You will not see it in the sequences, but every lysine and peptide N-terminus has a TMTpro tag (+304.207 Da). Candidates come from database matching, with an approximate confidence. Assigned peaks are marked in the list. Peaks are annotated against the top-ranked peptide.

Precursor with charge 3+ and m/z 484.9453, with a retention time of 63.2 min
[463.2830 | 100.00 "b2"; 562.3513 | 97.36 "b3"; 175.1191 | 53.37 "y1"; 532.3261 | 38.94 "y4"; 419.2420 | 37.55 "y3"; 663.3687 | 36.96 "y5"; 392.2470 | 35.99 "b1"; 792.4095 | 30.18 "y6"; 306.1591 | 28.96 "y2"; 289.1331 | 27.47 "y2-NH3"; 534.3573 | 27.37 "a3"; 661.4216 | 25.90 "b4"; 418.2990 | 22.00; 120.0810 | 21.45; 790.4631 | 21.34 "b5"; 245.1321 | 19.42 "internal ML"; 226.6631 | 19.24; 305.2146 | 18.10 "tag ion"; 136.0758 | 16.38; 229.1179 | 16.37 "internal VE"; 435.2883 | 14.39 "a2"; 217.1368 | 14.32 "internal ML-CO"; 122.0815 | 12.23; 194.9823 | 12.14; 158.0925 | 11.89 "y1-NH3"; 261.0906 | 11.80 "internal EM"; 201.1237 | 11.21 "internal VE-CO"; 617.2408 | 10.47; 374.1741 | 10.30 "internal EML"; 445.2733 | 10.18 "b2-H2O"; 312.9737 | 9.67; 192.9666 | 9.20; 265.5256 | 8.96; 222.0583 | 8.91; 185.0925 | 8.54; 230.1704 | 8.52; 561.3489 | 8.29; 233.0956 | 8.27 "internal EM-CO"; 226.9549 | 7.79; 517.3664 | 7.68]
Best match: SAVVEMLIMR
P(correct): 99%
Mods: only the fixed ones
Theoretical neutral mass: 1451.8165 Da
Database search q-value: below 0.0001
Protein match: Scaffold protein ILK (ILK, Q13418)
Species: Homo sapiens
Precursor neutral mass: 1451.814 Da

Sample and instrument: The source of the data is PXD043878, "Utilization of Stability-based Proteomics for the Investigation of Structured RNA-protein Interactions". The specimen is from Homo sapiens. Conditions of this sample: strain: LNCaP; material: nuclear lysate. Cleaved with trypsin. Acquired on Orbitrap Exploris 480 with HCD.